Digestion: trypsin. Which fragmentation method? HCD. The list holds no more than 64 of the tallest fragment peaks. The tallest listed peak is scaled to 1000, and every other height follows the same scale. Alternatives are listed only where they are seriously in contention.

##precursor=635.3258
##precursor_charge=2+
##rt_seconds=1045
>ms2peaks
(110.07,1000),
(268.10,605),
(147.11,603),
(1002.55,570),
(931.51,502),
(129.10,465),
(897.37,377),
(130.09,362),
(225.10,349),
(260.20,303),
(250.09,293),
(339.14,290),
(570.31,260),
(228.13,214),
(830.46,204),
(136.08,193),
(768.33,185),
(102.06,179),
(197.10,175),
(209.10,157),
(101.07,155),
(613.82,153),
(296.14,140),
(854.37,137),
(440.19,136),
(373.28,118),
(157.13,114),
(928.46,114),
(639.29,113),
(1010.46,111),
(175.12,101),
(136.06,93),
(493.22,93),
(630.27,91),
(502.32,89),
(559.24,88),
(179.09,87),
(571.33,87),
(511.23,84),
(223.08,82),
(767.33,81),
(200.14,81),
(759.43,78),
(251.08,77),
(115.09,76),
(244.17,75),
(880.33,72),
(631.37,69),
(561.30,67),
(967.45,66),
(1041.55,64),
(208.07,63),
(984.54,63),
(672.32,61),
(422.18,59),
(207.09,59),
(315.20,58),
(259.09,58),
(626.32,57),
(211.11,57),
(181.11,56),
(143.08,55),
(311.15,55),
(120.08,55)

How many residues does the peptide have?
11 residues.

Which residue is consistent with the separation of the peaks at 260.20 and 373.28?
The residue mass of leucine or isoleucine (L/I) is 113.08, which matches the gap of 113.08.

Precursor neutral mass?
Result 1268.637 Da; calc: (m/z − 1.00728) × 2.

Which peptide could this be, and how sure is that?
(+43.01)-SHATAQEEILK
Confidence: probable

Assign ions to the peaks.
imm(H)	110.07
b2	268.10
y1	147.11
y9	1002.55
y8	931.51
y1-H2O	129.10
b8	897.37
y1-NH3	130.09
y2	260.20
b2-H2O	250.09
b3	339.14
y10 2+	570.31
y7	830.46
b7	768.33
imm(E)	102.06
HA internal	209.10
imm(Q)	101.07
b4	440.19
y3	373.28
b6	639.29
b9	1010.46
b5-H2O	493.22
y4	502.32
b5	511.23
y6	759.43
y5	631.37
y10-H2O 2+	561.30
y9-H2O	984.54
b4-H2O	422.18
EE internal	259.09
p-H2O 2+	626.32
HA-CO internal	181.11
a3	311.15

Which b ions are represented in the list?
b2, b3, b4, b5, b6, b7, b8 and b9.

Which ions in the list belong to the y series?
y1, y2, y3, y4, y5, y6, y7, y8, y9 and y10.

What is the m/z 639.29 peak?
m/z 639.29 = b6; the first 6 residues (SHATAQ), charge 1+.

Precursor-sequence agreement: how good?
The deviation from the calculated m/z of 635.3253 is +0.8 ppm.